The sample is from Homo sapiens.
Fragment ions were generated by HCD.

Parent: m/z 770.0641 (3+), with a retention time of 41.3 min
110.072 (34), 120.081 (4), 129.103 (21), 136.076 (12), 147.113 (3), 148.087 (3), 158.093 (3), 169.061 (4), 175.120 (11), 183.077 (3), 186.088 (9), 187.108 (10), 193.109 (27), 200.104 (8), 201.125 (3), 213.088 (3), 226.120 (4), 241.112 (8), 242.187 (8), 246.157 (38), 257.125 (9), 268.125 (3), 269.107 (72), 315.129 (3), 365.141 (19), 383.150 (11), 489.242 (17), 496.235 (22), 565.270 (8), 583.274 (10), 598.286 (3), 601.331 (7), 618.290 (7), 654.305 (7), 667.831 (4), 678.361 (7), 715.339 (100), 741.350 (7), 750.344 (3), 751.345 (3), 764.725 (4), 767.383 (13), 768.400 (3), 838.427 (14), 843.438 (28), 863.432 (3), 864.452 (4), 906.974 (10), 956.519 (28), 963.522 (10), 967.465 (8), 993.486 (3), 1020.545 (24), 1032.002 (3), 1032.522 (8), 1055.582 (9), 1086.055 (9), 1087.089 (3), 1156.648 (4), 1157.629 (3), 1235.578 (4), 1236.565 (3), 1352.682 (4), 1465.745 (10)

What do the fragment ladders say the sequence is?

The precursor appears at m/z 770.0641 with charge 3+; its neutral mass is 2307.170 Da.

y ions in order from the C-terminus, measured from water plus a proton (19.018):
y1 175.120: +156.102 = R
y2 246.157: +71.037 = A
y? 489.242: +243.085 = a gap that could be D + Q, or E + N, or G + W
y? 618.290: +129.048 = E
y? 715.339: +97.049 = P
y? 843.438: +128.099 = K
y? 956.519: +113.081 = L/I
y? 1055.582: +99.063 = V
y? 1156.648: +101.066 = T
From the last y ion up to MH+: 1151.53 = residues not identified by this step

b-ion ladder, read starting at the N-terminus, from a single proton (1.007):
b2 269.107: +268.100 = a gap that could be H + M
b3 383.150: +114.043 = N
b4 496.235: +113.085 = L/I
b5 583.274: +87.039 = S
b6 654.305: +71.031 = A
b7 767.383: +113.078 = L/I
b8 838.427: +71.044 = A
b9 967.465: +129.038 = E
b? 1465.745: +498.280 = residues not identified by this step

Between the cleavages of b 967.465 and y 1156.648, by the precursor mass: 185.07 = a gap that could be A + N, or G + Q

The steps fix <268.100>NLSALAE<185.07>TVLKPE<243.085>AR, where a mass stands for residues that they leave open. Each L may be isoleucine.

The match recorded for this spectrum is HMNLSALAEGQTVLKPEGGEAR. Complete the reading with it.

- HM: calculated 268.099, observed 268.100
- GQ: calculated 185.080, observed 185.07
- GGE: calculated 243.086, observed 243.085
The whole peptide comes to 2307.164 Da, against 2307.170 measured.

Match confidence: 99%
Peak labels: y7 (715.339), b2 (269.107), y2 (246.157), imm H (110.072), y8 (843.438), y9 (956.519), y20++ (1020.545), b4 (496.235), b3-H2O (365.141), y5 (489.242), b8 (838.427), b7 (767.383), b3 (383.150), y1 (175.120), b14 (1465.745), b5 (583.274), y19++ (963.522), y18++ (906.974), GQ internal (186.088), y10 (1055.582), y21++ (1086.055), LK internal (242.187), b9 (967.465), a2 (241.112), b6 (654.305), y6 (618.290), y11 (1156.648), b13-H2O++ (667.831), b13 (1352.682), b12-H2O (1235.578), LS internal (201.125), b12-NH3 (1236.565), EGQ internal (315.129), y1-NH3 (158.093), b3-H2O++ (183.077), b20++ (1032.002)